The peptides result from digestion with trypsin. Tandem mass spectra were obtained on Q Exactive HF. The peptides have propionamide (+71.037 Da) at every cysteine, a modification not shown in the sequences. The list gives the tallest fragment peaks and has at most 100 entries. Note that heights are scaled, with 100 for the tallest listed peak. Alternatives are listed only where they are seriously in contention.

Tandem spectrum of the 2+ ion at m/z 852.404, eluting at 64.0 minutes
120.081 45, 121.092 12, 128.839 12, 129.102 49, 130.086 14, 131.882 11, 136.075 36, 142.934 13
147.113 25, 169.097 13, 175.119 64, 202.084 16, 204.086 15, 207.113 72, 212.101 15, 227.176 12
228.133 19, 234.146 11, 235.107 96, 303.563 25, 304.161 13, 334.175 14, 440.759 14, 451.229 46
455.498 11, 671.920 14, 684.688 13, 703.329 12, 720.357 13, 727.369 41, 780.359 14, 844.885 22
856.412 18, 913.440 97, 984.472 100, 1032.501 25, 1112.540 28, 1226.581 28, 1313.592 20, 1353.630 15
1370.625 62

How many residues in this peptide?
A total of 15 residues.

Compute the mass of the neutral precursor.
1702.793 Da, the result of (m/z minus 1.00728) times 2.

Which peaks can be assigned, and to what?
mz,ion
175.12,y1 +R
304.16,y2 +E
451.23,y3 +F
727.37,y5 +YI
856.41,y6 +E
913.44,y7 +G
984.47,y8 +A
1112.54,y9 +Q
1226.58,y10 +N
1313.59,y11 +S
1370.63,y12 +G
235.11,b2 +SF
334.18,b3 +V
1353.63,y12-NH3
207.11,a2
202.08,internal SN
120.08,imm F
136.08,imm Y

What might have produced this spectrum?
SFVGSNQAGEYIFER
Assignment confidence: 0.99

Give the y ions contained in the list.
y1, y2, y3, y5, y6, y7, y8, y9, y10, y11 and y12.

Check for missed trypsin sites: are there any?
No, none.